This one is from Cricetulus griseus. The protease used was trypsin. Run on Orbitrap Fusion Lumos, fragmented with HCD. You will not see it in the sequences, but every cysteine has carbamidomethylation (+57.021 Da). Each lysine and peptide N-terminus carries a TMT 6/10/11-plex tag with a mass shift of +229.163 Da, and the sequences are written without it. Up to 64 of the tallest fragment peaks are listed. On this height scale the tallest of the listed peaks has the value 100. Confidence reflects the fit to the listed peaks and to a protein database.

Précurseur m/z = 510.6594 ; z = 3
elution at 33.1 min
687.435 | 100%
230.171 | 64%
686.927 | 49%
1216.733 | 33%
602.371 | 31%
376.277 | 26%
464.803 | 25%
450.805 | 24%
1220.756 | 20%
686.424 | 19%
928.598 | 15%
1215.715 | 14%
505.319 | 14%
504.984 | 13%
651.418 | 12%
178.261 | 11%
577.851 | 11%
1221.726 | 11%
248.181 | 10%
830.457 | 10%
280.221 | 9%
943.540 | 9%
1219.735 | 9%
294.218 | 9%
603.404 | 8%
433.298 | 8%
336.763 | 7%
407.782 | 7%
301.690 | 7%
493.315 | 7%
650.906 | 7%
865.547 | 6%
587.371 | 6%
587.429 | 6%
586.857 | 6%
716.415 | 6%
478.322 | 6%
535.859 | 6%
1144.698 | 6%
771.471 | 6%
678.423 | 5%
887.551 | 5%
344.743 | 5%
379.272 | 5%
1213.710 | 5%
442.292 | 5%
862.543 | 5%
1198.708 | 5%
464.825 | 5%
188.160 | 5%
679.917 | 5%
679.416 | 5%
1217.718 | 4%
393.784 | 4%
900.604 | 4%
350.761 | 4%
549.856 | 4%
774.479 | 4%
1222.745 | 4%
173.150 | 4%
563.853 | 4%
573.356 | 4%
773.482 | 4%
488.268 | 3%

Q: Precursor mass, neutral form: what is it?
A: 1528.956 Da, calculated as (m/z − 1.00728) × 3.

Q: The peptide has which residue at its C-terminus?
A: That is lysine (K).

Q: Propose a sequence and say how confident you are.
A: KLGGNPEK
P(correct): 99%

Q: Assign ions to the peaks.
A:
230.17	tag ion
294.22	b1++
301.69	y3++
350.76	b2++
376.28	y1+
379.27	b3++
407.78	b4++
464.80	b5++
504.98	precursor-NH3+++
505.32	y2+
577.85	b7++
587.43	b1+
602.37	y3+
716.42	y4+
830.46	y6+
900.60	a5+
928.60	b5+
943.54	y7+

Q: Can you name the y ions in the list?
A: y1, y2, y3, y4, y6 and y7.

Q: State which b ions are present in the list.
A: b1, b2, b3, b4, b5 and b7.